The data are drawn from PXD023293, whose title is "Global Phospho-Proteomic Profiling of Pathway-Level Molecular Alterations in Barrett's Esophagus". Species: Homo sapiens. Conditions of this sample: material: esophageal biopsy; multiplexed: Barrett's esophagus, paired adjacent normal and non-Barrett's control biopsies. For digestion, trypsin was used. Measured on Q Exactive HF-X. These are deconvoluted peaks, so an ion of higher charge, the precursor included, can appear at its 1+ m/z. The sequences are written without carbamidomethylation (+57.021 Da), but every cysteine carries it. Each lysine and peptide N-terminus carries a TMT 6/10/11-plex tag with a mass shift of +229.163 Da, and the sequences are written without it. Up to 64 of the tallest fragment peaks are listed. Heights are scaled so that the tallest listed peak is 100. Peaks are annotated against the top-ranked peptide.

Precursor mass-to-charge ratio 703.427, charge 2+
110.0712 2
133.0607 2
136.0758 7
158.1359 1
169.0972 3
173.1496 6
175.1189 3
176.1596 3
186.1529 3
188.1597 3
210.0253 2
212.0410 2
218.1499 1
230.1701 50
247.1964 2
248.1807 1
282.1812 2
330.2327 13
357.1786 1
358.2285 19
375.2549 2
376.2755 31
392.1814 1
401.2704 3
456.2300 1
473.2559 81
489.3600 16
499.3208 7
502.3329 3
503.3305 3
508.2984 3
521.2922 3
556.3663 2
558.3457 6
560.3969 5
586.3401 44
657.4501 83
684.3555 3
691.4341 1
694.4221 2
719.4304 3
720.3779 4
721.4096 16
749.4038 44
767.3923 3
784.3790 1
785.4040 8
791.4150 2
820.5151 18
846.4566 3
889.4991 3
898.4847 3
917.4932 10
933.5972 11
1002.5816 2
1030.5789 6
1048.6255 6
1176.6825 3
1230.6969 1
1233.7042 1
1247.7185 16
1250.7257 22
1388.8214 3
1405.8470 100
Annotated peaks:
imm(Y): 136.0758
PA internal: 169.0972
tag ion: 230.1701
PAL internal: 282.1812
a(1): 330.2327
b(1): 358.2285
y(1): 376.2755
DLY internal: 392.1814
b(2)-NH3: 456.2300
b(2): 473.2559
y(2): 489.3600
a(3): 558.3457
y(3): 560.3969
b(3): 586.3401
y(4): 657.4501
precursor-H2O++: 694.4221
a(4): 721.4096
b(4): 749.4038
y(5): 820.5151
b(5): 846.4566
a(6): 889.4991
b(6): 917.4932
y(6): 933.5972
a(7): 1002.5816
b(7): 1030.5789
y(7): 1048.6255
precursor: 1405.8470
Plausible peptides:
* QDLYPALK: secure
Chemical formula: C60[13C]8H110N12[15N]2O17
Calculated monoisotopic mass: 1404.8382 Da
Matched intensity: 81%
Source protein: Sterol-4-alpha-carboxylate 3-dehydrogenase, decarboxylating (NSDHL, Q15738)
Protein positions: 89-96
Precursor neutral mass: 1404.839 Da